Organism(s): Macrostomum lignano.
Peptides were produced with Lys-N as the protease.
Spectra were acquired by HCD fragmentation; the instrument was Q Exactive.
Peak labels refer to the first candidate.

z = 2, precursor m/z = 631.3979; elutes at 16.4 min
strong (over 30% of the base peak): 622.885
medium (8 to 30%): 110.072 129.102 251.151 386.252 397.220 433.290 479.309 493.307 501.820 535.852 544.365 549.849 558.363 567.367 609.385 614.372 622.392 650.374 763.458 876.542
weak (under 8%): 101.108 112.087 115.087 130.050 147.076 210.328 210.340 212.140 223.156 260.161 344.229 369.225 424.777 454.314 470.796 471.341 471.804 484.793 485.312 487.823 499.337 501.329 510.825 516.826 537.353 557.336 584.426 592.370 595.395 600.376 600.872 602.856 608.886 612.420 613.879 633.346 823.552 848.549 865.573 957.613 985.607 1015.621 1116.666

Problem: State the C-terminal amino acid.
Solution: Q, glutamine.

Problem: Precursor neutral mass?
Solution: 1260.781 Da, the result of (m/z minus 1.00728) times 2.

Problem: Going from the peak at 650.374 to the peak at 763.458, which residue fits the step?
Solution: Gap: 113.084 | Match: leucine or isoleucine (L/I) | Residue mass: 113.084

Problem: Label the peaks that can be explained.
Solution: {"a1": 101.108, "immonium H": 110.072, "immonium R-NH3": 112.087, "y1-NH3": 130.050, "y1": 147.076, "b2-H2O": 212.140, "HL-CO internal": 223.156, "HL internal": 251.151, "y2": 260.161, "b3-NH3": 369.225, "b3": 386.252, "y3": 397.220, "b7-NH3(2+)": 424.777, "b7(2+)": 433.290, "a4": 471.341, "b8-NH3(2+)": 493.307, "b4": 499.337, "b8(2+)": 501.820, "y8(2+)": 516.826, "b9-NH3(2+)": 549.849, "b9(2+)": 558.363, "a5": 584.426, "b5-NH3": 595.395, "b5": 612.420, "precursor-H2O(2+)": 622.392, "precursor-NH3(2+)": 622.885, "y5-NH3": 633.346, "y5": 650.374, "y6": 763.458, "b7-NH3": 848.549, "b7": 865.573, "y7": 876.542, "b8-NH3": 985.607, "y8-NH3": 1015.621, "y9-NH3": 1116.666}

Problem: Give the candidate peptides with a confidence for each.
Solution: KTRIIPRHLQ
Estimated confidence: 0.99
Could also be: none

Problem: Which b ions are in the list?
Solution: b3, b4, b5, b7, b8 and b9.

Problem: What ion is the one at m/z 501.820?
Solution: You are looking at b8(2+) at m/z 501.820, which corresponds to the first 8 residues (KTRIIPRH), charge 2+.

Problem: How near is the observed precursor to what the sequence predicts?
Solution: Theoretical m/z 631.3962; mass error +2.7 ppm.

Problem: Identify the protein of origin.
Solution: Histone H2A (BOX15_Mlig008896g1, A0A267E4M0), residues 128 to 137; number of other genes with the same peptide: 8.